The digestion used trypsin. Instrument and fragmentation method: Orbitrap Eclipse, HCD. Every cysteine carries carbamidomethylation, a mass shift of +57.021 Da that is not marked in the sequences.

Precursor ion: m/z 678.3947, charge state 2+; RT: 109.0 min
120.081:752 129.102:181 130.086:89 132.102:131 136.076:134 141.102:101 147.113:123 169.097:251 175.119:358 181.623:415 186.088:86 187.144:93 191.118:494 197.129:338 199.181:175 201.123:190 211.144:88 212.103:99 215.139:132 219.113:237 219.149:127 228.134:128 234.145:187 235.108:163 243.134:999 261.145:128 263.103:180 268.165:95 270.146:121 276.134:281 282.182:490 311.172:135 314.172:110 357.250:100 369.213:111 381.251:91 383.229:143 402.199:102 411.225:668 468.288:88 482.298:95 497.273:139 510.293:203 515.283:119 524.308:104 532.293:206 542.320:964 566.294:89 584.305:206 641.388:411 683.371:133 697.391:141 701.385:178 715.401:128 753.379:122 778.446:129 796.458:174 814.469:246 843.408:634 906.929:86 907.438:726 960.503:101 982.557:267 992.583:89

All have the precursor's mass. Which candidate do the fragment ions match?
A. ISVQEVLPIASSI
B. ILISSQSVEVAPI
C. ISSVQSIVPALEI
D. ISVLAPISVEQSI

Choice C, ISSVQSIVPALEI. b and y ion matches: 2 for A, 1 for B, 9 for C and 2 for D.

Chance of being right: 0.99
Labelled peaks:
* 132.102 = y1
* 201.123 = b2
* 243.134 = y2-H2O
* 261.145 = y2
* 268.165 = internal-VPA
* 270.146 = b3-H2O
* 282.182 = internal-PAL
* 314.172 = internal-ALE
* 369.213 = b4-H2O
* 381.251 = internal-IVPA
* 402.199 = internal-SSVQ
* 411.225 = internal-PALE
* 497.273 = b5-H2O
* 515.283 = b5
* 524.308 = y5-H2O
* 542.320 = y5
* 584.305 = b6-H2O
* 641.388 = y6
* 697.391 = b7-H2O
* 715.401 = b7
* 796.458 = b8-H2O
* 814.469 = b8
* 982.557 = b10